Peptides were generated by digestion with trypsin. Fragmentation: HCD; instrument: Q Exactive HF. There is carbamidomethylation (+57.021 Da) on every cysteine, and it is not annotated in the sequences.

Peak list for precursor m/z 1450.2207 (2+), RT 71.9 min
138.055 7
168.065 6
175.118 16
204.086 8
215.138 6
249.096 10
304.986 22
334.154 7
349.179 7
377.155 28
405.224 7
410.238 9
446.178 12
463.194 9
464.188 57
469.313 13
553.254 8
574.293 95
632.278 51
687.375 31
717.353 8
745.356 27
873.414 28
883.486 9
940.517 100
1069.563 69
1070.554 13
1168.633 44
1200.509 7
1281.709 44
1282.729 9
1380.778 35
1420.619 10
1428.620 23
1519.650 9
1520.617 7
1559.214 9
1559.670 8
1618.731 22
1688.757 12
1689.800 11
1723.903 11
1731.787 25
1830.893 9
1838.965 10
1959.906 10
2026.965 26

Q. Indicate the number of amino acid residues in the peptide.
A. Peptide length = 27 residues.

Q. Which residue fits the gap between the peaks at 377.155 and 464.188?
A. The difference is 87.033, which corresponds to serine (S), residue mass 87.032.

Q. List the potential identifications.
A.
1) [Gln->pyro-Glu]-QHQSPALQSTDDEVVLVEGPVLPQSSR | secure

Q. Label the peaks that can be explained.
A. 175.12 y1; 249.10 b2; 349.18 y3; 377.16 b3; 410.24 internal-PALQ; 446.18 b4-H2O; 464.19 b4; 574.29 y5; 632.28 b6; 687.38 y6; 745.36 b7; 873.41 b8; 883.49 y8; 940.52 y9; 1069.56 y10; 1168.63 y11; 1281.71 y12; 1380.78 y13; 1420.62 b13; 1519.65 b14; 1618.73 b15; 1723.90 y16; 1731.79 b16; 1830.89 b17; 1838.97 y17; 1959.91 b18

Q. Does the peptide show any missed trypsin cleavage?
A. It has none.

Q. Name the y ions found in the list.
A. y1, y3, y5, y6, y8, y9, y10, y11, y12, y13, y16 and y17.

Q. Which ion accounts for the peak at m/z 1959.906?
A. m/z 1959.906, ion b18, the first 18 residues (QHQSPALQSTDDEVVLVE), charge 1+.